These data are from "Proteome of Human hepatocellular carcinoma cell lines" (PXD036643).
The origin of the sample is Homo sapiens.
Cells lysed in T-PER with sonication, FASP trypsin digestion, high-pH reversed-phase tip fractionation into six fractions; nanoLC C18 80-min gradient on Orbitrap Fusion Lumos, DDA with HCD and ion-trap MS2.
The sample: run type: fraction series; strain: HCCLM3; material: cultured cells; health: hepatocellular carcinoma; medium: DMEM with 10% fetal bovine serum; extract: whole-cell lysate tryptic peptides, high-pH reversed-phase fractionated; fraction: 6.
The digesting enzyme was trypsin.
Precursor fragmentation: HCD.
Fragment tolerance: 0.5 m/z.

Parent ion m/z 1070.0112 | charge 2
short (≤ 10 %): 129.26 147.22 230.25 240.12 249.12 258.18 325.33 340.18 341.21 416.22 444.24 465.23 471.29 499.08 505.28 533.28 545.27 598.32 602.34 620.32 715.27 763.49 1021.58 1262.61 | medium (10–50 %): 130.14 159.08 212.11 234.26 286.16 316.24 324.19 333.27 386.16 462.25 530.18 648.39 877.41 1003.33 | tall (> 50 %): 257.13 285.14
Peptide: HFTFSLGSGSLQNDWEVSK (firm, 99%)
PTMs: none
Elemental formula: C96H139N25O31
Monoisotopic mass: 2138.0069 Da
Explained intensity: 68%
Bond coverage: 11 of 18
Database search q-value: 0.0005
Protein match: Cadherin-17 (CDH17, Q12864)
Residues: 702-720
Protein's organism: Homo sapiens
Observed mass: 2138.008 Da
Peptide ends: one end was not made by the enzyme
Residues the ladder does not order: H1-F2, L6-S10, L11-N13
Peak labels: [(130.14, "y1-NH3"), (147.22, "y1"), (159.08, "immonium W"), (234.26, "y2"), (257.13, "a2"), (285.14, "b2"), (316.24, "y3-NH3"), (333.27, "y3"), (386.16, "b3"), (444.24, "y4-H2O"), (462.25, "y4"), (505.28, "a4"), (533.28, "b4"), (602.34, "b5-H2O"), (620.32, "b5"), (648.39, "y5"), (715.27, "b6-H2O"), (763.49, "y6"), (877.41, "y7 or b8"), (1021.58, "b10"), (1262.61, "y11 or b12")]